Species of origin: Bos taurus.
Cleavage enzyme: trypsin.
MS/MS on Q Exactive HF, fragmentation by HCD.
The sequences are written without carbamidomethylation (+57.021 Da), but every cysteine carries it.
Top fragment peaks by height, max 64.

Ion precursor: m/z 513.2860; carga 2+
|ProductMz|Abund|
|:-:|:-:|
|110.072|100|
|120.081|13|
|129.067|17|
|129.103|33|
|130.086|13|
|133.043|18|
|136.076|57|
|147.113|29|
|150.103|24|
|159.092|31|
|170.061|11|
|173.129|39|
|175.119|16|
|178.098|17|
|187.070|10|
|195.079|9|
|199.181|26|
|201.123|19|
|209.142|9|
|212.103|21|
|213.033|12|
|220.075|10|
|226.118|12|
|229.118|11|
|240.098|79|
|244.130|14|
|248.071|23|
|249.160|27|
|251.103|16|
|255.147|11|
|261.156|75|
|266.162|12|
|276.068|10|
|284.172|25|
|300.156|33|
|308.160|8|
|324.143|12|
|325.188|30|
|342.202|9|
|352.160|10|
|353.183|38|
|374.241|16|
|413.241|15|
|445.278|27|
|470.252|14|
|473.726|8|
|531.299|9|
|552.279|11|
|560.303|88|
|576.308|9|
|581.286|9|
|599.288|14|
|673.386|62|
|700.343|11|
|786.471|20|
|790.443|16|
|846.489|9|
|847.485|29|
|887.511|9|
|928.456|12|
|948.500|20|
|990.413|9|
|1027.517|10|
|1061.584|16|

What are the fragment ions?
| m/z | ion |
|---|---|
| 147.113 | y1 |
| 261.156 | y2 |
| 374.241 | y3 |
| 445.278 | y4 |
| 560.303 | y5 |
| 673.386 | y6 |
| 786.471 | y7 |
| 240.098 | b2 |
| 353.183 | b3 |
| 129.103 | y1-H2O |
| 130.086 | y1-NH3 |
| 244.130 | y2-NH3 |
| 212.103 | a2 |
| 325.188 | a3 |
| 300.156 | int. IDA |
| 342.202 | int. IID |
| 413.241 | int. IIDA |

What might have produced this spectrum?
- (-17.03)-QQIIDAINK [secure]

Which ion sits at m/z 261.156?
m/z 261.156, ion y2, the last 2 residues (NK), charge 1+.

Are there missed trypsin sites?
No missed cleavages.

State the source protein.
Collagen alpha-3(VI) chain (COL6A3, E1BB91), residues 1699 to 1707.